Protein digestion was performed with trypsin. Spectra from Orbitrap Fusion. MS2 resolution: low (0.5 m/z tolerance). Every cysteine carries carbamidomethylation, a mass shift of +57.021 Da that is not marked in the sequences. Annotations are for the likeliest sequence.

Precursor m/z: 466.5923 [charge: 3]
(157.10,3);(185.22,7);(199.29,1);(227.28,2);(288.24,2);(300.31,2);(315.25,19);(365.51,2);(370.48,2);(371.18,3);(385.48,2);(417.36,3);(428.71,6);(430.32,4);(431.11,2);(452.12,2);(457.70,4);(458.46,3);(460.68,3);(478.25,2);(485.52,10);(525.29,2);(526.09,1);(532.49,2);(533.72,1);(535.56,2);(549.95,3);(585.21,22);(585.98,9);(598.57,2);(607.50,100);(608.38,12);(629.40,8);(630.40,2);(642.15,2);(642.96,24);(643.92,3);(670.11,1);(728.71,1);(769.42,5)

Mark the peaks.
417.36 y3, 629.40 y5, 315.25 y5²⁺, 485.52 y8²⁺, 549.95 y9²⁺, 607.50 y10²⁺, 642.96 y11²⁺, 185.22 b2, 769.42 b7, 385.48 b7²⁺, 630.40 y5 isotope

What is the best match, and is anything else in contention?
1. IADELKVPDELR | 99%

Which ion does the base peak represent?
The peak at m/z 607.50 is assigned to y10²⁺, which represents the last 10 residues (DELKVPDELR), charge 2+.

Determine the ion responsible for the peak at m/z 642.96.
That's y11²⁺ at m/z 642.96, in other words the last 11 residues (ADELKVPDELR), charge 2+.

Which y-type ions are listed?
y3, y5, y8, y9, y10 and y11.

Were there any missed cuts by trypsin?
1, after K6.